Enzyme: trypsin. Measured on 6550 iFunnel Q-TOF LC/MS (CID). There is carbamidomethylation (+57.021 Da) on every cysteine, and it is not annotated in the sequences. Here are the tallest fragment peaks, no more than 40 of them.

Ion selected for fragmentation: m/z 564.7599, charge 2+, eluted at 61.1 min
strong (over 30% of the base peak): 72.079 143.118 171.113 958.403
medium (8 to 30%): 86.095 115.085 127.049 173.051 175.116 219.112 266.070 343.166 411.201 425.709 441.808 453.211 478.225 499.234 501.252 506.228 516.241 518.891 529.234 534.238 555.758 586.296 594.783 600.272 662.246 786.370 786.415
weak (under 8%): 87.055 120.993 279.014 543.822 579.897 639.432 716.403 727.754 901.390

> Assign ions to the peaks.
175.116 [y1 +R] | 453.211 [y3 +YD] | 600.272 [y4 +F] | 786.370 [y5 +W] | 901.390 [y6 +D] | 958.403 [y7 +G] | 171.113 [b2 +AV] | 343.166 [b4 +GD] | 529.234 [b5 +W] | 143.118 [a2] | 555.758 [prec-H2O²⁺] | 72.079 [imm(V)]

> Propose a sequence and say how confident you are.
AVGDWFYDR (near certain, 99%)

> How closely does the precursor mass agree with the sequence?
Error in ppm: +1.5 (calculated m/z 564.7591).

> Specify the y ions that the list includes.
y1, y3, y4, y5, y6 and y7.

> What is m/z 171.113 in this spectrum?
The peak at m/z 171.113 is b2: the first 2 residues (AV), charge 1+.